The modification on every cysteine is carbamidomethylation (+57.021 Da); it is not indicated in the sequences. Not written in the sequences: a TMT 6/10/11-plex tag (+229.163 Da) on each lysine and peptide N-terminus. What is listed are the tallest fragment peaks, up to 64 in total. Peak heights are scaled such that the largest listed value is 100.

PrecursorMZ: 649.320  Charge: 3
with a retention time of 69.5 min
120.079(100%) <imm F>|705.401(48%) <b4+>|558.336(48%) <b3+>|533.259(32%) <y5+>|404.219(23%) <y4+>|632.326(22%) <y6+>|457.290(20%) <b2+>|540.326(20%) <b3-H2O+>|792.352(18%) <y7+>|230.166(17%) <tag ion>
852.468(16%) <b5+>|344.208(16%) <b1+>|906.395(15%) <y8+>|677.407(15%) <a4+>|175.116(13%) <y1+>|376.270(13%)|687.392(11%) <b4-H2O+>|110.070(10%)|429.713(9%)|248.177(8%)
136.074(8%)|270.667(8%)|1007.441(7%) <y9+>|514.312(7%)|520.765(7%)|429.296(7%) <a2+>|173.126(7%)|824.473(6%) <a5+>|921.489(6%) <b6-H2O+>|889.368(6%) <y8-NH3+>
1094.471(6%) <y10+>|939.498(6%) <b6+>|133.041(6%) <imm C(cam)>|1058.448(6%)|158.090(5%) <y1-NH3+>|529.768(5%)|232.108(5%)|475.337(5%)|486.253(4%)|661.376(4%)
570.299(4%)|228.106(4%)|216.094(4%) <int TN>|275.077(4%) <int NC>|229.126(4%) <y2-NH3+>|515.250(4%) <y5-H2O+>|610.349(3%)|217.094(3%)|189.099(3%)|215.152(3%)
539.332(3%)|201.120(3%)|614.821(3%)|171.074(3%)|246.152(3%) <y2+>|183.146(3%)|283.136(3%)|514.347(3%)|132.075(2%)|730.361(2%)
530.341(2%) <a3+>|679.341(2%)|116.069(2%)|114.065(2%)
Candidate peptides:
  NITFFSTNCVEGTAR, secure
Mods: only the fixed ones; Elemental formula: C81[13C]4H133N22[15N]O27S; Calculated mass: 1944.9567 Da; Explained intensity: 77%; Cleavages seen: 13 of 14; Protein: Sodium/potassium-transporting ATPase subunit alpha-3 (Atp1a3, Q6PIC6); Precursor neutral mass: 1944.938 Da

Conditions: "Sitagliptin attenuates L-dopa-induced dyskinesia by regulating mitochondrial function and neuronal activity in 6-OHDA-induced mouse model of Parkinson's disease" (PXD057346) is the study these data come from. Organism(s): Mus musculus. The sample: run type: fraction series; material: striatum; mixed conditions: vehicle + L-dopa and sitagliptin + L-dopa; fraction: fraction 09. Peptides were produced with trypsin as the protease. Note that the data were acquired on Orbitrap Exploris 240 with HCD fragmentation.